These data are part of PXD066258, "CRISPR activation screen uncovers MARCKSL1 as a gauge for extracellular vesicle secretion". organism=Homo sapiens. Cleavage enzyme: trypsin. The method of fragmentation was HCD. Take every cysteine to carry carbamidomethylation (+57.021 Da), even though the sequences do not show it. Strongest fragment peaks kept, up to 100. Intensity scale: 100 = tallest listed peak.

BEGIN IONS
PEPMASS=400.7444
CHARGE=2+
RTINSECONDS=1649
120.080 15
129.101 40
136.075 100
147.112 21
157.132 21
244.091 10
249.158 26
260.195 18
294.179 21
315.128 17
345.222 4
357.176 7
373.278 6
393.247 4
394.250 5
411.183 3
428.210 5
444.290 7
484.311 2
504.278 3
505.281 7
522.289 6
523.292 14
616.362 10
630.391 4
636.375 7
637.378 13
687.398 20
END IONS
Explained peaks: y2 +KL = 260.20; y3 +L = 373.28; y5 +NE = 616.36; y6 +A = 687.40; b4 = 428.21; y4-H2O = 484.31; b4-NH3 = 411.18; a2 = 157.13; int. ANE = 315.13; int. NEL = 357.18
Suggested sequence: IANELKL (0.80) or ENLALLK (0.15)
More than one sequence is compatible with the scan.
Measured neutral mass: 799.474 Da